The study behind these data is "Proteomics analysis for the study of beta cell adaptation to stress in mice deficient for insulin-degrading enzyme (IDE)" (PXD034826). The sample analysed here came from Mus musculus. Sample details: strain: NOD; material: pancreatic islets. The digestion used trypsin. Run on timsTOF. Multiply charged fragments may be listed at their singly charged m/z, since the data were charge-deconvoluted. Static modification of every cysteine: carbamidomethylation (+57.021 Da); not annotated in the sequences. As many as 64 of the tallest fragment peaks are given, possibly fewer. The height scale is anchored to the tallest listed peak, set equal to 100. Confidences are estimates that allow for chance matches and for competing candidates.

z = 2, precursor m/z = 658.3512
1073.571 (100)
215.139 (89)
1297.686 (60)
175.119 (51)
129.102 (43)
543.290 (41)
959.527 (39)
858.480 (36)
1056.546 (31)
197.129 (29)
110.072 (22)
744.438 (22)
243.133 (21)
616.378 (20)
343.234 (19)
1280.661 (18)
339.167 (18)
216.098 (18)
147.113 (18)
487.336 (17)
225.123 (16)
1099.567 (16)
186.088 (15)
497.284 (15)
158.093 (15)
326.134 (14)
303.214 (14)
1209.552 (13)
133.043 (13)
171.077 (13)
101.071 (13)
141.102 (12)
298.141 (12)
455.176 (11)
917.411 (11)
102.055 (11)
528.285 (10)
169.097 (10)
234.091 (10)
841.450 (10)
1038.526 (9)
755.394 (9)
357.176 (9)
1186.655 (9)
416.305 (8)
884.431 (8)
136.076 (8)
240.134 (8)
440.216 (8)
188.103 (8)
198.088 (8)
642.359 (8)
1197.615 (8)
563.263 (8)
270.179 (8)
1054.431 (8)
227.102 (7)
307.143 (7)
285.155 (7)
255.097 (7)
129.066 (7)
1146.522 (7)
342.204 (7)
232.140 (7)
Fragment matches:
mz,ion
175.119,y1
303.214,y2
487.336,y4
616.378,y5
744.438,y6
858.480,y7
959.527,y8
1073.571,y9
1186.655,y10
243.133,b2
357.176,b3
158.093,y1-NH3
841.450,y7-NH3
1056.546,y9-NH3
528.285,y9-H2O^2
225.123,b2-H2O
339.167,b3-H2O
440.216,b4-H2O
102.055,a1
215.139,a2
188.103,NT-CO internal
198.088,NT-H2O internal
216.098,NT internal
101.071,imm(Q)
Candidates, best first: {"EINTNQEALKR": "99%"}
Mods: none | Theoretical neutral mass: 1314.6892 Da | Precursor error: -1.0 ppm | Matched intensity: 51% | Backbone bonds with an ion: 9 of 10 | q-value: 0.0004 | Source protein: V-type proton ATPase 116 kDa subunit a 1 (Atp6v0a1, Q9Z1G4) | Taxon: Mus musculus | Neutral mass: 1314.688 Da | Order taken from the database: A8-L9